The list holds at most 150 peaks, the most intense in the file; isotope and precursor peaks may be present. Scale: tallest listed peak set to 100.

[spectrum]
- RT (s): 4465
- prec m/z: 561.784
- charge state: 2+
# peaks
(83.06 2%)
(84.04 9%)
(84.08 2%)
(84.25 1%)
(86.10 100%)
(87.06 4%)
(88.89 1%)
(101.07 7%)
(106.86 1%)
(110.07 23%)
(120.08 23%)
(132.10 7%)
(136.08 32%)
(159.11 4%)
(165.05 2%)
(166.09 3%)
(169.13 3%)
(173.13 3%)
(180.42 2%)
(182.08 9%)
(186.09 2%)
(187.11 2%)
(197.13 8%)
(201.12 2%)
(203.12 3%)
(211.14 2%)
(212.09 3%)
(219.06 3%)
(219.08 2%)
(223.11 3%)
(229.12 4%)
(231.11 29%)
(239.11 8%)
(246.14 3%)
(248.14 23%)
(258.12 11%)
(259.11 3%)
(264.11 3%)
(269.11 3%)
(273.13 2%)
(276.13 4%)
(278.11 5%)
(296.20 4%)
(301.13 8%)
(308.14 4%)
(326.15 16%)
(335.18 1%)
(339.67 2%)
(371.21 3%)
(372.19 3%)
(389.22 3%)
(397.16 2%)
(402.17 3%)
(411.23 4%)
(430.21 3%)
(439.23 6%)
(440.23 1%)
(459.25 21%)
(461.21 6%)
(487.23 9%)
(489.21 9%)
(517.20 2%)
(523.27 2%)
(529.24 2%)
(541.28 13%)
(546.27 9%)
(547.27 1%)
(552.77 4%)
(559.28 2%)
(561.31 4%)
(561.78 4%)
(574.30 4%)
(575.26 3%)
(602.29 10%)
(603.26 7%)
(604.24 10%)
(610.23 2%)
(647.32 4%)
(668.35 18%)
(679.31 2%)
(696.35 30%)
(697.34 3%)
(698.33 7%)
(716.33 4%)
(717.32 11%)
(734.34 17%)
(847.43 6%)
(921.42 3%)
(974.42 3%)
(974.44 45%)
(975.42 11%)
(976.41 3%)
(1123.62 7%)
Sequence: QFLSTHYNL
Match confidence: 99%
Mods: none; Formula: C52H75N13O15; Matched intensity: 66%; Backbone bonds with an ion: 6 of 8; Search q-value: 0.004; From protein: Lysosomal alpha-glucosidase (GAA, P10253); Position in protein: 563-571; Species: Homo sapiens; Observed mass: 1121.553 Da
Assignments: 84.04 = Imm-Q-NH3; 86.10 = Imm-L/I; 87.06 = Imm-N; 101.07 = a1; 110.07 = Imm-H; 120.08 = Imm-F; 132.10 = y1; 136.08 = Imm-Y; 173.13 = internal LS-CO; 201.12 = internal LS; 229.12 = y2-NH3; 239.11 = internal TH; 246.14 = y2; 248.14 = a2; 258.12 = b2-H2O; 259.11 = b2-NH3; 273.13 = internal HY-CO; 276.13 = b2; 278.11 = internal YN; 301.13 = internal HY; 308.14 = internal STH-H2O; 326.15 = internal STH; 371.21 = b3-H2O; 372.19 = b3-NH3; 389.22 = b3; 402.17 = internal THY; 430.21 = b7-H2O²⁺; 439.23 = internal LSTH; 487.23 = b8-H2O²⁺; 489.21 = internal STHY; 529.24 = y4-NH3; 546.27 = y4; 547.27 = y4 13C; 552.77 = precursor-H2O²⁺; 561.78 = precursor²⁺; 647.32 = y5; 696.35 = b6-H2O; 697.34 = b6-NH3; 716.33 = y6-H2O; 717.32 = y6-NH3; 734.34 = y6; 847.43 = y7; 974.44 = b8-NH3

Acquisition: The specimen is from Homo sapiens. Protease treatment was omitted before the peptides were measured. Instrument of acquisition: orbitrap.